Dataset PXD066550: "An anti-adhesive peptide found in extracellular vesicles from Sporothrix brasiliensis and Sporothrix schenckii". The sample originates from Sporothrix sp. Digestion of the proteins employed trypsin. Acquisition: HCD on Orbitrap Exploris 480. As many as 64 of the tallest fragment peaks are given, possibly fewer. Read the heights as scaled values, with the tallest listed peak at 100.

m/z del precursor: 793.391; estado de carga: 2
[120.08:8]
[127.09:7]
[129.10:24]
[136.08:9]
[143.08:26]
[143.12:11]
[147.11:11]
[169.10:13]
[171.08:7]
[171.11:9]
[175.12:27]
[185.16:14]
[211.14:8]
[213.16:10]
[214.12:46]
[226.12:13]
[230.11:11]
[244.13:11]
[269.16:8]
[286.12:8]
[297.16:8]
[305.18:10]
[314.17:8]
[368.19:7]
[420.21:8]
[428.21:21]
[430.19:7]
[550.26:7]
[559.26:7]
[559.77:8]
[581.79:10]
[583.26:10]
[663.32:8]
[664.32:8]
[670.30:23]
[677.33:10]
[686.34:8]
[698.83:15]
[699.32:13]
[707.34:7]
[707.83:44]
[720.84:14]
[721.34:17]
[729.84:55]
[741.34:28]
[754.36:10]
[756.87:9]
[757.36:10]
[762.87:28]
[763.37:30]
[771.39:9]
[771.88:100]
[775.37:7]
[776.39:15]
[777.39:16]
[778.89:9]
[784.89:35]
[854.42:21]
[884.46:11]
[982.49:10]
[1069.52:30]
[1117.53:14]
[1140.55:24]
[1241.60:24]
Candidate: AAAMTASQLASYDSAK (probable)
Modifications: none
Chemical formula: C66H108N18O25S
Theoretical neutral mass: 1584.7454 Da
Share of listed intensity explained: 28%
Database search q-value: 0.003
Order not fixed by the main ion series: S11-Y12, S14-A15
Fragment ions:
mz,ion
147.11,y1
305.18,y3
420.21,y4
670.30,y6
741.34,y7
854.42,y8
982.49,y9
1069.52,y10
1140.55,y11
1241.60,y12
143.08,b2
214.12,b3
129.10,y1-H2O
136.08,imm(Y)